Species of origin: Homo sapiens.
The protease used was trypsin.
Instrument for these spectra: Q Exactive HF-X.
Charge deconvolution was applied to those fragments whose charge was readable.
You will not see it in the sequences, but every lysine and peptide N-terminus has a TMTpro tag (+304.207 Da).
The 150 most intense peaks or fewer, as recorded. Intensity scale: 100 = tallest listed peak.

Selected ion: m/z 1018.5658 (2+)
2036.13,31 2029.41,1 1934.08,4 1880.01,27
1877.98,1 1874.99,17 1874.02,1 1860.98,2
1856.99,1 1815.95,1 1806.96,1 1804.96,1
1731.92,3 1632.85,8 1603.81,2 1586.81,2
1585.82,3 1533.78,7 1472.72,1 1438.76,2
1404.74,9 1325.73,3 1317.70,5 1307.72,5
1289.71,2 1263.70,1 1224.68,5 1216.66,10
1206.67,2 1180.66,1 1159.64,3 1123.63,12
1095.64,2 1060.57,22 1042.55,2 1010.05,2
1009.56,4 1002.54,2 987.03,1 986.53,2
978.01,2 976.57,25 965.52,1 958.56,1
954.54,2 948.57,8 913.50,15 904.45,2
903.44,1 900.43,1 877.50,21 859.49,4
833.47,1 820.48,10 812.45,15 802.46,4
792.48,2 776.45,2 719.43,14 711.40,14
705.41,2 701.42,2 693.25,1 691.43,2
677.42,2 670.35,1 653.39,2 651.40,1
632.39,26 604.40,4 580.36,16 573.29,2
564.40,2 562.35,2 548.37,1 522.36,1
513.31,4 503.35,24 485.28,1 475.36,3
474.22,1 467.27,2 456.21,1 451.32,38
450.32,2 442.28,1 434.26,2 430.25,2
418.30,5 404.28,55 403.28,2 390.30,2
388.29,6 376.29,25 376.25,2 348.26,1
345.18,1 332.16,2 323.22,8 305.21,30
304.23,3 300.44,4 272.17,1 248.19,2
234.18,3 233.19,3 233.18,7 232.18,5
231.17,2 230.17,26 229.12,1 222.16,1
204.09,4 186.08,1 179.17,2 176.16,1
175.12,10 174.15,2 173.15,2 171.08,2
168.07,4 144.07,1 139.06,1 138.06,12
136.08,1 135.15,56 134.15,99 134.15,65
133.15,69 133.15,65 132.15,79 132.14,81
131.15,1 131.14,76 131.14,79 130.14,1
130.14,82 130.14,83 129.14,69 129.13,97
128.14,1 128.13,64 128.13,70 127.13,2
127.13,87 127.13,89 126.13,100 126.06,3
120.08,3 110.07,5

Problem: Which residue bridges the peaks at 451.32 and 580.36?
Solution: Taking the difference yields 129.04, in agreement with glutamate (E), residue mass 129.04.

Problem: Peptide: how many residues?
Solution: A total of 13 residues.

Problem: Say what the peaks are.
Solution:
451.32,y1 +K
580.36,y2 +E
711.40,y3 +M
812.45,y4 +T
913.50,y5 +T
1060.57,y6 +F
1159.64,y7 +V
1216.66,y8 +G
1317.70,y9 +T
1404.74,y10 +S
1533.78,y11 +E
1632.85,y12 +V
404.28,b1 +V
503.35,b2 +V
632.39,b3 +E
719.43,b4 +S
820.48,b5 +T
877.50,b6 +G
976.57,b7 +V
1123.63,b8 +F
1224.68,b9 +T
1325.73,b10 +T
1585.82,b12 +ME
562.35,y2-H2O
1042.55,y6-H2O
701.42,b4-H2O
802.46,b5-H2O
859.49,b6-H2O
958.56,b7-H2O
1206.67,b9-H2O
1307.72,b10-H2O
1438.76,b11-H2O
376.29,a1
475.36,a2
604.40,a3
691.43,a4
792.48,a5
948.57,a7
1095.64,a8
1009.56,p-H2O(2+)
2036.13,p
229.12,internal VE
345.18,internal STGV
120.08,immonium F
305.21,whole tag
126.13,reporter
127.13,reporter
127.13,reporter
127.13,reporter
128.13,reporter
128.13,reporter
128.14,reporter
129.13,reporter
129.14,reporter
130.14,reporter
130.14,reporter
130.14,reporter
131.14,reporter
131.14,reporter
131.15,reporter
132.14,reporter
132.15,reporter
133.15,reporter
133.15,reporter
134.15,reporter
134.15,reporter
135.15,reporter

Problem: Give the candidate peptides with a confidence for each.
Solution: VVESTGVFTTMEK
Conf.: 99%